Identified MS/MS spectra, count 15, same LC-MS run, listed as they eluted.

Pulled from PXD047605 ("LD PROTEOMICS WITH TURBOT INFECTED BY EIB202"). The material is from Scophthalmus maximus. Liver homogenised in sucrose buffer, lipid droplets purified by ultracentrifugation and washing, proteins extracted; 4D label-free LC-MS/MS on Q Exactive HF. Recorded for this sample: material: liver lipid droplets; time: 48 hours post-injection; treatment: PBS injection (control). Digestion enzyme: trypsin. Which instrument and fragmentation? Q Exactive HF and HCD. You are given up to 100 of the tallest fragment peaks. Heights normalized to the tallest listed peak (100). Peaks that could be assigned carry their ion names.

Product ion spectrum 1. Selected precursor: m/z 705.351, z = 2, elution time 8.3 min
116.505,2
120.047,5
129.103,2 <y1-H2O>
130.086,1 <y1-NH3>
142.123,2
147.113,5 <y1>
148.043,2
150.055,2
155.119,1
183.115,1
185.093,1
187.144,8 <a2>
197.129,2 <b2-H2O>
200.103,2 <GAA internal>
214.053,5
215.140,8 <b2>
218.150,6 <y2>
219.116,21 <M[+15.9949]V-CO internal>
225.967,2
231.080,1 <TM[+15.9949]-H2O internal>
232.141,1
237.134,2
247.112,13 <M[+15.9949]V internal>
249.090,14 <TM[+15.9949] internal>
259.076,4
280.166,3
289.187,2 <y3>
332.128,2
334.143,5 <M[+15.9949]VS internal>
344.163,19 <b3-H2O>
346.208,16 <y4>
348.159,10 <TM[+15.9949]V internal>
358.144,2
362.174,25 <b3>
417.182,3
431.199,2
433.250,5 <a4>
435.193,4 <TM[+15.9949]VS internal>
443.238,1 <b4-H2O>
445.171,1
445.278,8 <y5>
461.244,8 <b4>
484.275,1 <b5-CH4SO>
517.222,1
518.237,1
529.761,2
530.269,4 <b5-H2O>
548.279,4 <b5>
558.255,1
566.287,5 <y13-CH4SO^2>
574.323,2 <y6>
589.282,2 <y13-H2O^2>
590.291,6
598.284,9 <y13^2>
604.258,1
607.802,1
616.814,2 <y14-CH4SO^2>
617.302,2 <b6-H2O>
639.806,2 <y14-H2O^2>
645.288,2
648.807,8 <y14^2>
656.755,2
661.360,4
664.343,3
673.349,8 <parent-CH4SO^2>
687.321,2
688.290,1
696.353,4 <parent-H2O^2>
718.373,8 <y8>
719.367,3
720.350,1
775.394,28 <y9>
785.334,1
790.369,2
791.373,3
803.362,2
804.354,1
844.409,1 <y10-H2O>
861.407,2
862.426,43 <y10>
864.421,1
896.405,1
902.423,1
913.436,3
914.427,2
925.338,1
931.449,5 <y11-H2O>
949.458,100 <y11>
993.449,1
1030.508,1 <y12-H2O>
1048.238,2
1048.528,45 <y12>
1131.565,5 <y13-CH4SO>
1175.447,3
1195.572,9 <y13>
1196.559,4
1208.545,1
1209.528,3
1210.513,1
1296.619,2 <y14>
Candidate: ITM[+15.9949]VSSGGSEVGAAK (0.99)

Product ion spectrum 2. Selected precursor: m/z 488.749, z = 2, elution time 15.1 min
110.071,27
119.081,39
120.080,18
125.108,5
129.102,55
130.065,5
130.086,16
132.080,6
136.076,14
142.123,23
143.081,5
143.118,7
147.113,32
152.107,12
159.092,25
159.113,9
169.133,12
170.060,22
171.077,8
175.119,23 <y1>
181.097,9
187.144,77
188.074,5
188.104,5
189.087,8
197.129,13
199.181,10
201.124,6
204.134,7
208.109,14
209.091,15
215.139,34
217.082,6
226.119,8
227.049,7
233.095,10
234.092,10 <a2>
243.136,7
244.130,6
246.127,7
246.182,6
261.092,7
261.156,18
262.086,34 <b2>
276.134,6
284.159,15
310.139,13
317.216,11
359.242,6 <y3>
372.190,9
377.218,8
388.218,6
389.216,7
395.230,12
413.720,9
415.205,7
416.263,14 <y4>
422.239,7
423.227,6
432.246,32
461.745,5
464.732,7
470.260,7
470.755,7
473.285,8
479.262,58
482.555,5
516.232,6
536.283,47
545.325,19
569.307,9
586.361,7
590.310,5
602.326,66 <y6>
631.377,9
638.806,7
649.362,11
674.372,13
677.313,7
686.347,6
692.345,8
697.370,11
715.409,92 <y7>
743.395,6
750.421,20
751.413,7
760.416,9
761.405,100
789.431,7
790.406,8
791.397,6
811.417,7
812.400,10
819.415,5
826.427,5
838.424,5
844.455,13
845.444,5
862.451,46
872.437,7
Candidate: TC[+57.0215]LGEGLAR (0.95)

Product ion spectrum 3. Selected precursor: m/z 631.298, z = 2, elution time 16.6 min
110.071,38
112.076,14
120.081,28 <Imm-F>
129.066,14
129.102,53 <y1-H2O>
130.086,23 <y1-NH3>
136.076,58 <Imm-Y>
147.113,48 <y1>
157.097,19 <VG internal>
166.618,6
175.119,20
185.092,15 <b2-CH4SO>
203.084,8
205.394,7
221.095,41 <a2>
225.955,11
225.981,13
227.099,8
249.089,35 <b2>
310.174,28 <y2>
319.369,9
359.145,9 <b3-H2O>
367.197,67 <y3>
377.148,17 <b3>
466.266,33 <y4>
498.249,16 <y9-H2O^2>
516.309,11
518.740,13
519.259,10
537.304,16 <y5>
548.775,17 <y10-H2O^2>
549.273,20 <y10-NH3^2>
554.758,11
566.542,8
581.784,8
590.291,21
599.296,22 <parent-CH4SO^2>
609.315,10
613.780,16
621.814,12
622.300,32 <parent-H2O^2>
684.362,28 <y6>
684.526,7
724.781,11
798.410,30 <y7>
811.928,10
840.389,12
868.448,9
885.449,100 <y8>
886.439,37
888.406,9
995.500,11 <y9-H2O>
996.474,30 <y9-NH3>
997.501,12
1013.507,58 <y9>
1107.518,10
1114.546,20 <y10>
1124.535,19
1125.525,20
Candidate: M[+15.9949]TQSNFAVGYK (0.99)

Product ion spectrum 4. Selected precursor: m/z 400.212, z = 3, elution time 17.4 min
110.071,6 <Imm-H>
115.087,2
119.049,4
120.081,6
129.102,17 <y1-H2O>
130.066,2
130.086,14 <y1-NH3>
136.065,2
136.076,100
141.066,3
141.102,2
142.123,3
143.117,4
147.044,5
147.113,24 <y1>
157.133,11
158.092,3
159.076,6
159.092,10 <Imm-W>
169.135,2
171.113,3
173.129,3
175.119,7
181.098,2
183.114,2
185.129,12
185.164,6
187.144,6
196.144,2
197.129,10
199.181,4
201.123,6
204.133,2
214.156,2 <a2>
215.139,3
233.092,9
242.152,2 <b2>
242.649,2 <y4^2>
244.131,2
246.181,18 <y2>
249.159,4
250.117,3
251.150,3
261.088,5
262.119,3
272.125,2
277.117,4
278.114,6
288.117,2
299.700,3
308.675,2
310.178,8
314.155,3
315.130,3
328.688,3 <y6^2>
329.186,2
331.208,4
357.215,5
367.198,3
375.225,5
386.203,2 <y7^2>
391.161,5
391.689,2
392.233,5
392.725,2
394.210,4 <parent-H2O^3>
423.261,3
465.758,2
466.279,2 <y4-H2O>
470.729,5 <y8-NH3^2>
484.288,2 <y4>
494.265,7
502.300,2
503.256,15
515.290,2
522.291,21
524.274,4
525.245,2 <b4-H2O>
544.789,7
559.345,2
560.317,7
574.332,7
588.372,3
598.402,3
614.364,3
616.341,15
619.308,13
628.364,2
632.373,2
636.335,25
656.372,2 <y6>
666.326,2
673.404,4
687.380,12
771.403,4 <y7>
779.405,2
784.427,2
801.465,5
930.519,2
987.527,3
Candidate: QLWDTAHTVK (0.99)

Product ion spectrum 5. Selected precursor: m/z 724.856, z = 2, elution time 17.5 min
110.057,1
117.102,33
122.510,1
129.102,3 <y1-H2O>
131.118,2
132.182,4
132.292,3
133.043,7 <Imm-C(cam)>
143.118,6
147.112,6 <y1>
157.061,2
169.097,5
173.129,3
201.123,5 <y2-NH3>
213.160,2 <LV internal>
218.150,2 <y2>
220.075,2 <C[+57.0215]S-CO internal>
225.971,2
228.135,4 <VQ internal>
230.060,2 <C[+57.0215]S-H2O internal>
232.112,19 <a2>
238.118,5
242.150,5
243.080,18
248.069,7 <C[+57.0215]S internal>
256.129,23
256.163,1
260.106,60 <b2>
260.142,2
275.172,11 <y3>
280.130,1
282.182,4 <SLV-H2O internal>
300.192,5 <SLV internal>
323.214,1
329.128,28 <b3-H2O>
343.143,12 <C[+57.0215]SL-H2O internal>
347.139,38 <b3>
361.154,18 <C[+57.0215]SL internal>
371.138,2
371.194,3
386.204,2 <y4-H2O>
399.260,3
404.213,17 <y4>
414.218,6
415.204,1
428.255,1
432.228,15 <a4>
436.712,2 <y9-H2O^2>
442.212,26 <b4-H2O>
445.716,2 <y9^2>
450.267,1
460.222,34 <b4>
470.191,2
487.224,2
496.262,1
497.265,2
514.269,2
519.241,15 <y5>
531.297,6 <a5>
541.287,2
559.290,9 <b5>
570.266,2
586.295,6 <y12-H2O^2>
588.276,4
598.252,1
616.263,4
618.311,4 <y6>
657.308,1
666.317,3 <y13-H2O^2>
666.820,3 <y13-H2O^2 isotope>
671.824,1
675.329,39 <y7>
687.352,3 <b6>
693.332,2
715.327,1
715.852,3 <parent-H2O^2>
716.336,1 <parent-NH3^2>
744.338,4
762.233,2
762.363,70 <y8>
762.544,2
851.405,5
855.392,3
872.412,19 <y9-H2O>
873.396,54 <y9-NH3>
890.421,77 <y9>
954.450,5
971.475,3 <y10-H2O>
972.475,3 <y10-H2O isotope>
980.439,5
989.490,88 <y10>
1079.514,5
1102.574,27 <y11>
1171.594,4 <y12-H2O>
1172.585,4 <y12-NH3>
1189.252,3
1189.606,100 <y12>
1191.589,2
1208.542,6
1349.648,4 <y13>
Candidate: VC[+57.0215]SLVQSGVDEGAK (0.99)
Probably mixed in: LQEVESADQQFR/2 at m/z 725.35, with b2 242.15, b3 371.19, y5 693.33, y7 851.41, y8 980.44, y9 1079.51

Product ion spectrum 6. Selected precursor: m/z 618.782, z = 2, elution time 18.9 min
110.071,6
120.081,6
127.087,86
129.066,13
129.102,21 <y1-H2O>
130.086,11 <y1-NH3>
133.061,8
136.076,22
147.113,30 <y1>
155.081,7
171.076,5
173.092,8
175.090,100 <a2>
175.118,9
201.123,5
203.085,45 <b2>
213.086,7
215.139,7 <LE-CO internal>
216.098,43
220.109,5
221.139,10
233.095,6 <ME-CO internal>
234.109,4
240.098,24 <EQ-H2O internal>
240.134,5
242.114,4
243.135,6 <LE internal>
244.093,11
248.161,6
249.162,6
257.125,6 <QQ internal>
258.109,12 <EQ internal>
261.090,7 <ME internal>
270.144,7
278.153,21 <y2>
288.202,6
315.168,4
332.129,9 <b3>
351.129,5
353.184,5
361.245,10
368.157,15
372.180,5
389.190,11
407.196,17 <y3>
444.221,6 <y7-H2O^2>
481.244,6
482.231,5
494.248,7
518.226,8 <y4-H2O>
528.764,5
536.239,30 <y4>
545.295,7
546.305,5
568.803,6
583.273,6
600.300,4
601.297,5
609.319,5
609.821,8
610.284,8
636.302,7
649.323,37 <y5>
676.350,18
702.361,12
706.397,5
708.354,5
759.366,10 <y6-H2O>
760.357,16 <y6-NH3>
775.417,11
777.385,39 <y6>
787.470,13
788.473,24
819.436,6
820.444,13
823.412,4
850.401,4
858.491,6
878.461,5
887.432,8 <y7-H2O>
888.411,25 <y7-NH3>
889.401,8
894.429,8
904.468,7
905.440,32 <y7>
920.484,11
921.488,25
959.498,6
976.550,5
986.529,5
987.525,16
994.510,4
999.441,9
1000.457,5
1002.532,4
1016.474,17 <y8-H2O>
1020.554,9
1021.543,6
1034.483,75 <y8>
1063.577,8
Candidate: AMEQQLEEMK (0.99)
Probably mixed in: TNVTNC[+57.0215]AILTK/2 at m/z 617.82, with b2 216.10, y2 248.16, b3 315.17, y3 361.25, y7 819.44, y8 920.48

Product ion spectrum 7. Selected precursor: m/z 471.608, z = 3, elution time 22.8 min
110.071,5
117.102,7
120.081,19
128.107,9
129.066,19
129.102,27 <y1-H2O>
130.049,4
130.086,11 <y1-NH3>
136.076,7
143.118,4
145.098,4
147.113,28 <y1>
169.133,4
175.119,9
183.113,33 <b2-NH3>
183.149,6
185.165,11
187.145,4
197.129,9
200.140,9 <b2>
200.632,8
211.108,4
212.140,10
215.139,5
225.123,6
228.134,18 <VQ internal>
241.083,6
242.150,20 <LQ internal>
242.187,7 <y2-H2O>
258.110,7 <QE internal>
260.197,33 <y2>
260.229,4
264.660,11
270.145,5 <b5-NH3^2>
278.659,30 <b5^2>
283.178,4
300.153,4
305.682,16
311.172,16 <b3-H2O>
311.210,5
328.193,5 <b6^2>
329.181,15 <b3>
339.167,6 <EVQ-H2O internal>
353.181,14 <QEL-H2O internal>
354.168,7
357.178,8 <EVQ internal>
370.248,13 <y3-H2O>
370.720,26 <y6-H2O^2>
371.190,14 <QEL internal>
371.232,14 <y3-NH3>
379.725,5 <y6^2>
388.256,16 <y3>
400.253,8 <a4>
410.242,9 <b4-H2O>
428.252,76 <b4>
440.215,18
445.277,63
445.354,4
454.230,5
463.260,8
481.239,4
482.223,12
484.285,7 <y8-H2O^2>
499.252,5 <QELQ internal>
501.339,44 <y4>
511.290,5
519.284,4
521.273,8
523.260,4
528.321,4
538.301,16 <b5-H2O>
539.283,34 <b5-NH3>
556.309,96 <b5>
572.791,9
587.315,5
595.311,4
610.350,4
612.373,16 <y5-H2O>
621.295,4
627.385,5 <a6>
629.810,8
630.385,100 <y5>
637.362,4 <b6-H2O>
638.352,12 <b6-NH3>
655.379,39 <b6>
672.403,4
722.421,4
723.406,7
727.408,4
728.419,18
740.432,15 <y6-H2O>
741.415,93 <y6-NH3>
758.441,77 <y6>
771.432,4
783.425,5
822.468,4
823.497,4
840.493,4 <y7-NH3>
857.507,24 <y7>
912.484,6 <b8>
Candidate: KAEVQVQELQLK (0.99)

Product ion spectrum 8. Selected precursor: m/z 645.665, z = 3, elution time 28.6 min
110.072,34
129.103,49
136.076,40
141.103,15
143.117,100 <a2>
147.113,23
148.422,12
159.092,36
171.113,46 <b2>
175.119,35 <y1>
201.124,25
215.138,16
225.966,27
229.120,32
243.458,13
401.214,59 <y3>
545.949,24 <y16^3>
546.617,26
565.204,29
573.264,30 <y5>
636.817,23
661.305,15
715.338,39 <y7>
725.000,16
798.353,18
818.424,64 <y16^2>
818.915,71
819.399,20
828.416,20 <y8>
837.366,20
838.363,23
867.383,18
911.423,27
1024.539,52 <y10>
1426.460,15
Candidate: GLEPADAEKPVLAAGDPER (0.90)

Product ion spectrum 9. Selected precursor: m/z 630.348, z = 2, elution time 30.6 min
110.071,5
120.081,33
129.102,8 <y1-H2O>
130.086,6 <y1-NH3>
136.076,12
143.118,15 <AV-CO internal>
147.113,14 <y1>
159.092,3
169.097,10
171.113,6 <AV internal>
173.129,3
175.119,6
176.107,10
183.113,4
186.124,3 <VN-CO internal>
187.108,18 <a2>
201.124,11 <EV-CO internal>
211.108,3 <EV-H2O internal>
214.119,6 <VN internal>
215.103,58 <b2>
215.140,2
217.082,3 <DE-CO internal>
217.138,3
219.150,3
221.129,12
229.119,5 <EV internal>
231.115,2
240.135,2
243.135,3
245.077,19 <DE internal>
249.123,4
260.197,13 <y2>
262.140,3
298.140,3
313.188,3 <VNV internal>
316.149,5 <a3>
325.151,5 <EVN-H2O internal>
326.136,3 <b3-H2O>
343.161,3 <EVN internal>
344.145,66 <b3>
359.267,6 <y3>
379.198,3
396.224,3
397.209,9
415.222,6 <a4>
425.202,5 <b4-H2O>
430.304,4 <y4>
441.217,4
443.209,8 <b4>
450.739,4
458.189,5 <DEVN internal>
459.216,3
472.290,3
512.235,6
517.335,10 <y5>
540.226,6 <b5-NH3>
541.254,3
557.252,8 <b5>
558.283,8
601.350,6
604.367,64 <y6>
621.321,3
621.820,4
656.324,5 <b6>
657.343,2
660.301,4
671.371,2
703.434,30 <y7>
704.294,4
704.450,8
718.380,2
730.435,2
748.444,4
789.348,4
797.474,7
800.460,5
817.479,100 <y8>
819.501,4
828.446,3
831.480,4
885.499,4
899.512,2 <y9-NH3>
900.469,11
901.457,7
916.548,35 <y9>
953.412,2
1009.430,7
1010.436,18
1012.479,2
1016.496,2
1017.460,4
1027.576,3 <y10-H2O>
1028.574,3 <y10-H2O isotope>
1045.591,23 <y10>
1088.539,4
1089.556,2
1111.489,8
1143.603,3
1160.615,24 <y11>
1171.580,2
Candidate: VDEVNVSSAVLK (0.99)

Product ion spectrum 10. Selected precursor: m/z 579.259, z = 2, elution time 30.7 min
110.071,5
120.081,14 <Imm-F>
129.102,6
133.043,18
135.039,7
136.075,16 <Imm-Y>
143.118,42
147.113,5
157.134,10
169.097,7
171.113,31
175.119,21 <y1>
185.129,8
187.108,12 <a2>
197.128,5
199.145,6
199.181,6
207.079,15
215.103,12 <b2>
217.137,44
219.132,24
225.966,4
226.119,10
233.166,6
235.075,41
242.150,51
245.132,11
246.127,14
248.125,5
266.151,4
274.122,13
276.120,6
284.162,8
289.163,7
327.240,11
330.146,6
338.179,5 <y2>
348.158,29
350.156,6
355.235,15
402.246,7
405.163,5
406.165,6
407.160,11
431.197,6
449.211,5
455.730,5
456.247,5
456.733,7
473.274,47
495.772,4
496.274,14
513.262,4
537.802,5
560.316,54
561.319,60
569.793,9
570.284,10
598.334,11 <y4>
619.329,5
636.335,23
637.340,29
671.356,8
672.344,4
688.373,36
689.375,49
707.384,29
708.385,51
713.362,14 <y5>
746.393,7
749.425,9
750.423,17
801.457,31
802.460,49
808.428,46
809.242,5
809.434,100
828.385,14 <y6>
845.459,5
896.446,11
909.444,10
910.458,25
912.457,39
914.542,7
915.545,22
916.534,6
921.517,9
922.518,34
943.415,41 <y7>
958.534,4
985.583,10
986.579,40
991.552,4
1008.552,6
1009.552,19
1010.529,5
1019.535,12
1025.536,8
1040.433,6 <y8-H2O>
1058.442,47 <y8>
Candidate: VDDDDFLYR (0.90)
Probably mixed in: M[+15.9949]SLTFSAINR/2 at m/z 578.30, with b2 235.08, y2 289.16, b3 348.16, y3 402.25, y5 560.32, y6 707.38, y7 808.43, y8 921.52, y9 1008.55

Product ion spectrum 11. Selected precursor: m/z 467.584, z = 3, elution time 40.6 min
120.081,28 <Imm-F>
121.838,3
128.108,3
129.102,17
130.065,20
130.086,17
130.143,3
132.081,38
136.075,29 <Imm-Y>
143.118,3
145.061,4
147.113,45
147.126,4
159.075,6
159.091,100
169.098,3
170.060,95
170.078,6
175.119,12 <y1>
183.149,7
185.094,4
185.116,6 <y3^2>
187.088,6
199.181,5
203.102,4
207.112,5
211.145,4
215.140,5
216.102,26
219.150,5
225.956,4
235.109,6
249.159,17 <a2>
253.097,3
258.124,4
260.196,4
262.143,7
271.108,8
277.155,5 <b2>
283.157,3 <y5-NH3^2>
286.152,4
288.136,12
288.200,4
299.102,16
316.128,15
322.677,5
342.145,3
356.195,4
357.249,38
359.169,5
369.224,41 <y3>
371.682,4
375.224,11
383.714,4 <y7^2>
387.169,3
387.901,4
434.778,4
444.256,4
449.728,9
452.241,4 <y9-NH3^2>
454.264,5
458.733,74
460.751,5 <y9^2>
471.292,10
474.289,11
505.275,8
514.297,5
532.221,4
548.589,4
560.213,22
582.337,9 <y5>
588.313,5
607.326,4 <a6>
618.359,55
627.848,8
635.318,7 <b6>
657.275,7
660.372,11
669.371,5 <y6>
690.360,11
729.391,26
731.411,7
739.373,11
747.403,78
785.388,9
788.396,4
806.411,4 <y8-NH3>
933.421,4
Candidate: YLFGPGPSNVPPR (0.99)
Probably mixed in: WEFNPIK/2 at m/z 467.25, with y1 147.11, y2 260.20, b2 316.13, y3 357.25, y4 471.29, y5 618.36, y6 747.40

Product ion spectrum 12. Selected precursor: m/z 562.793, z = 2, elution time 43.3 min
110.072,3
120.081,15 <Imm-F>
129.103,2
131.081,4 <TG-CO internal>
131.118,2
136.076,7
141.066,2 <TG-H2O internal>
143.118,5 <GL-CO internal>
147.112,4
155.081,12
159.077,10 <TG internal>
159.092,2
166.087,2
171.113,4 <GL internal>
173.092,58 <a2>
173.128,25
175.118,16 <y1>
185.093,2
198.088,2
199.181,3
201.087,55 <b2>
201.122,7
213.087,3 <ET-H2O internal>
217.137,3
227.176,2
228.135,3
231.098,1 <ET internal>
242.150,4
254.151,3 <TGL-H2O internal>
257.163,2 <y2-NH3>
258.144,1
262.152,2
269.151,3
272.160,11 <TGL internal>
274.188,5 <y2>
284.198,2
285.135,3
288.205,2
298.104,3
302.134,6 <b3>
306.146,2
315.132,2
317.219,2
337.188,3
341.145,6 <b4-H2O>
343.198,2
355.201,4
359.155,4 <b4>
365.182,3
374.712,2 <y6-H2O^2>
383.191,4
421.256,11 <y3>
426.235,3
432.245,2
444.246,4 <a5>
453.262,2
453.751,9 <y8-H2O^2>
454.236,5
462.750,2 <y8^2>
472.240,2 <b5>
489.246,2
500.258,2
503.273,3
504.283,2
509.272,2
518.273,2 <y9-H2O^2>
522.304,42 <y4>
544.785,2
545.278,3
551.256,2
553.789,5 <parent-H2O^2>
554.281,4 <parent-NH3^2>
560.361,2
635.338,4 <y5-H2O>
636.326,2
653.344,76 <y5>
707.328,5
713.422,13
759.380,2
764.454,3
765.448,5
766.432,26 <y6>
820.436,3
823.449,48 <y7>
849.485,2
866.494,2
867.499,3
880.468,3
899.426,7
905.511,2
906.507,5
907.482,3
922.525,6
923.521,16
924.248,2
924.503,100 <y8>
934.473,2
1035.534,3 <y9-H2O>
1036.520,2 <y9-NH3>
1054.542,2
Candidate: AETGLMTFVR (0.99)

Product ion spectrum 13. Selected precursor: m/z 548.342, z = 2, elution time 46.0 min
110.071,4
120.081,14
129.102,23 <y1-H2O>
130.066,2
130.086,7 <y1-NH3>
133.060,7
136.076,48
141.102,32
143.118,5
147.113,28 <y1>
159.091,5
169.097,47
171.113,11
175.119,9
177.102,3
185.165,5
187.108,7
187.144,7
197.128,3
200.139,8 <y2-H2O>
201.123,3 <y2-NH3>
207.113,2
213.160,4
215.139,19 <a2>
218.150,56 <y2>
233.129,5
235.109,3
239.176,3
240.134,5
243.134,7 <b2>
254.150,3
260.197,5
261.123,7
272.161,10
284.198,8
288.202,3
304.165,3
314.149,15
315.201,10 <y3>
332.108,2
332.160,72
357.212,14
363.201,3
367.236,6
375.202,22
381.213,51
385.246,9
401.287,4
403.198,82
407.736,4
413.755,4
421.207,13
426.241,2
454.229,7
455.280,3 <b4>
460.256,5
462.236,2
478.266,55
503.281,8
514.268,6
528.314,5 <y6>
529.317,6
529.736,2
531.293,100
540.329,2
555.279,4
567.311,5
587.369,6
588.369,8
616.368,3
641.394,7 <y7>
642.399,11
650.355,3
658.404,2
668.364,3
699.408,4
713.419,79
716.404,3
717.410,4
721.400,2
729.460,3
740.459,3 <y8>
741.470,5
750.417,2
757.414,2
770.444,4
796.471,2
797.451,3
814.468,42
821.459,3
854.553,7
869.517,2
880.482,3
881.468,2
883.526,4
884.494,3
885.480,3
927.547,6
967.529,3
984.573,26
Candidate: ELLVIGGVPAK (0.90)

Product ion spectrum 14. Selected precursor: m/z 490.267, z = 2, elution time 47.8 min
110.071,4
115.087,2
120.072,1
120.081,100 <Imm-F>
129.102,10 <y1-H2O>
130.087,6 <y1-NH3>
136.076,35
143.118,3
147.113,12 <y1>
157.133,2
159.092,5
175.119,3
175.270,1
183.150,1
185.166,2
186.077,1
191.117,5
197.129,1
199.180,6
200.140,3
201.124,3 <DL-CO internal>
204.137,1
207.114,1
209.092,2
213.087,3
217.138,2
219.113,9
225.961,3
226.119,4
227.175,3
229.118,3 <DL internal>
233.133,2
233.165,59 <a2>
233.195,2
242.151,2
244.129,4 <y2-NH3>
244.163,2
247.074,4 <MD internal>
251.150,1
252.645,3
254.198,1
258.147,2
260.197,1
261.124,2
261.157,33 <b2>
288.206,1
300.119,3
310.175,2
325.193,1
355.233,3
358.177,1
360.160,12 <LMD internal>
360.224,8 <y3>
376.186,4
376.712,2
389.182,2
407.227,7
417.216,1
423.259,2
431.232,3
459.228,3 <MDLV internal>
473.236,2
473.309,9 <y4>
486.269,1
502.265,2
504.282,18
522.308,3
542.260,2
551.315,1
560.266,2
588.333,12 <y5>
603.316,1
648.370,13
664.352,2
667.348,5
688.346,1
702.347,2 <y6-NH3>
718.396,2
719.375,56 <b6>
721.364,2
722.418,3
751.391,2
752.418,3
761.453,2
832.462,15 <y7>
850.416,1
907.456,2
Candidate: FLMDLVNK (0.99)

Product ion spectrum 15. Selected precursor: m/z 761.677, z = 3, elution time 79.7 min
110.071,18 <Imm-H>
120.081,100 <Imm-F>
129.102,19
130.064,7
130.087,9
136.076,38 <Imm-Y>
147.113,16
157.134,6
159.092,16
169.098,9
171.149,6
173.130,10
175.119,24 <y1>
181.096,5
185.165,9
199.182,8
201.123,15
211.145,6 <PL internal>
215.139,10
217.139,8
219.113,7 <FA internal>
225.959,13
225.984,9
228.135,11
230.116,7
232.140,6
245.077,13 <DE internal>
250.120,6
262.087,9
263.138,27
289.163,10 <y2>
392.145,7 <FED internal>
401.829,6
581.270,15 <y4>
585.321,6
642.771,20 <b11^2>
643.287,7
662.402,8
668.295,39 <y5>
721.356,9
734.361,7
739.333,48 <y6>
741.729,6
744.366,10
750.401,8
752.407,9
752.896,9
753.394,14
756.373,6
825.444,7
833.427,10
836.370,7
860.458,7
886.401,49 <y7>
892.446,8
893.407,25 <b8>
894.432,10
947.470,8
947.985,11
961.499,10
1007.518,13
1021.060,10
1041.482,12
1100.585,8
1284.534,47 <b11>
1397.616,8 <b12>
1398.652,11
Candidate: SDEHPLDVFEDIFASYENR (0.90)